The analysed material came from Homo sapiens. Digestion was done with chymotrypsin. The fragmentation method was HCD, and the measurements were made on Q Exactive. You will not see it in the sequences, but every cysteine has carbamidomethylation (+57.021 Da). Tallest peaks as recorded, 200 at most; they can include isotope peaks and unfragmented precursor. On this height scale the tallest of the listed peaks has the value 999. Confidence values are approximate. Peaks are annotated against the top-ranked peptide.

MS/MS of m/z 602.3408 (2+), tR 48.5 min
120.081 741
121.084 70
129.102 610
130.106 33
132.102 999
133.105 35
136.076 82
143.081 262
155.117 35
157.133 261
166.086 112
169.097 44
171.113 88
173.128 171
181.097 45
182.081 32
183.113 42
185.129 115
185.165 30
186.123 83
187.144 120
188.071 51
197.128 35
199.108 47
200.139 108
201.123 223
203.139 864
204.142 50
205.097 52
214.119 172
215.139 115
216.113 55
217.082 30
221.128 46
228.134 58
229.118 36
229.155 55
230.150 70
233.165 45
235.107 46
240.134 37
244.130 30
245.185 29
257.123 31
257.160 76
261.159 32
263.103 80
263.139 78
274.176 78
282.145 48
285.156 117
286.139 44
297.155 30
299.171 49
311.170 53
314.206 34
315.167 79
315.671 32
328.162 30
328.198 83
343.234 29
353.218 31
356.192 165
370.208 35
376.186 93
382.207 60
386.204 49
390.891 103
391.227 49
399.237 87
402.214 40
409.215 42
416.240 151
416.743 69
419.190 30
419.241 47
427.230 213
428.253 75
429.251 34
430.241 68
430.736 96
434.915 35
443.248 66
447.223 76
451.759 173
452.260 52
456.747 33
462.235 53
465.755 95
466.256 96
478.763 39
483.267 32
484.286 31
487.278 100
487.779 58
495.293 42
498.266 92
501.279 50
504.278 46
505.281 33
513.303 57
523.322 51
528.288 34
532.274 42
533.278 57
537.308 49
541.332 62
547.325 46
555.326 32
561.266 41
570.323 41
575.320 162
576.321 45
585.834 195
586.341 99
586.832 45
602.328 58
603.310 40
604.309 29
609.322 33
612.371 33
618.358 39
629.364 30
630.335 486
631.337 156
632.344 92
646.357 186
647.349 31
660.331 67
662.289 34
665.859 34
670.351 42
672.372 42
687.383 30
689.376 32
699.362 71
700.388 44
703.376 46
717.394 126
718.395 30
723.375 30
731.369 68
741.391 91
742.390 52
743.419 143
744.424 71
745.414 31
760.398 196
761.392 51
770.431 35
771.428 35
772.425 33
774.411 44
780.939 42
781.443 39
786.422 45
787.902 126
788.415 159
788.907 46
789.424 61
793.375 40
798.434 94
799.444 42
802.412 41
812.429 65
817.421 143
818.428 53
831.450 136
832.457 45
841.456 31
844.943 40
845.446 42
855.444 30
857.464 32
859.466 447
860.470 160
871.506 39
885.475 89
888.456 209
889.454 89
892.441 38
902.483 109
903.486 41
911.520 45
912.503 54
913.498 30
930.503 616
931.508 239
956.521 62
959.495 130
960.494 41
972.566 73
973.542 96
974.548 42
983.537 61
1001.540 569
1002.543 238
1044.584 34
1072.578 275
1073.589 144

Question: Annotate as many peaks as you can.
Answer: 120.081 (F immonium); 121.084 (F immonium isotope); 132.102 (y(1)); 133.105 (y(1) isotope); 143.081 (int. AA); 171.113 (int. VA); 183.113 (b(2)-NH3); 185.129 (y(2)-H2O); 200.139 (b(2)); 203.139 (y(2)); 204.142 (y(2) isotope); 214.119 (int. GGV); 228.134 (int. GVA); 233.165 (int. FL-CO); 235.107 (int. DF-CO); 244.130 (int. KD); 261.159 (int. FL); 263.103 (int. DF); 274.176 (y(3)); 285.156 (int. AGGV); 297.155 (b(3)-H2O); 299.171 (int. LAGG); 315.167 (b(3)); 376.186 (int. DFL); 430.241 (b(9) 2+); 447.223 (int. DFLA); 456.747 (b(10)-H2O 2+); 462.235 (b(4)); 465.755 (b(10) 2+); 466.256 (b(10) 2+ isotope); 501.279 (b(11) 2+); 504.278 (int. KDFL); 547.325 (a(5)); 575.320 (b(5)); 576.321 (b(5) isotope); 618.358 (a(6)); 629.364 (y(8)); 646.357 (b(6)); 703.376 (b(7)); 760.398 (b(8)); 841.456 (b(9)-H2O); 859.466 (b(9)); 860.470 (b(9) isotope); 930.503 (b(10)); 931.508 (b(10) isotope); 973.542 (a(11)); 974.548 (a(11) isotope); 983.537 (b(11)-H2O); 1001.540 (b(11)); 1002.543 (b(11) isotope); 1044.584 (a(12)); 1072.578 (b(12)); 1073.589 (b(12) isotope)

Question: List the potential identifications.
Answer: AKDFLAGGVAAAI 99%